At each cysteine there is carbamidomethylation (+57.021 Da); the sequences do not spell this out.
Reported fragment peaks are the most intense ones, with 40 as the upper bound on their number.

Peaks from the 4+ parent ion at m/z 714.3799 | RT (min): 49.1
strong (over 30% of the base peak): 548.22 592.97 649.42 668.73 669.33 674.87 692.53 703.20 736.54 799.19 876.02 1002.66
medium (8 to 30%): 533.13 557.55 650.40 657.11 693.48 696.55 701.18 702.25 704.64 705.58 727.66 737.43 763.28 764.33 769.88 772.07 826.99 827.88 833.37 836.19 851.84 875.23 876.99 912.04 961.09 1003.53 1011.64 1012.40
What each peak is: 548.22 -> y5, 649.42 -> y6, 833.37 -> y8, 736.54 -> y15^2, 772.07 -> y16^2, 836.19 -> y17^2, 592.97 -> b10^2, 692.53 -> b12^2, 799.19 -> b14^2, 876.02 -> b16^2, 961.09 -> b18^2, 1011.64 -> b19^2, 674.87 -> b19^3, 702.25 -> y7-H2O, 1002.66 -> b19-H2O^2, 657.11 -> b11^2 or y20^3, 650.40 -> y6 iso1
Putative IDs:
- YHEKEAEIIAQAGRPGAVTIATNMAGR (probable, 90%)
PTMs: none | Bond coverage: 9 of 26 | Neutral mass: 2853.490 Da | Residues whose order the peaks leave open: Y1-A10, G13-R14, P15-G16, A17-V18, I20-A21, N23-R27

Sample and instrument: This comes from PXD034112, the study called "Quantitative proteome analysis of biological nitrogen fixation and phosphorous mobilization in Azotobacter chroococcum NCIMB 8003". Cleaved with trypsin. Acquisition: CID on Orbitrap Fusion. The fragment scans are low resolution (about ±0.5 m/z).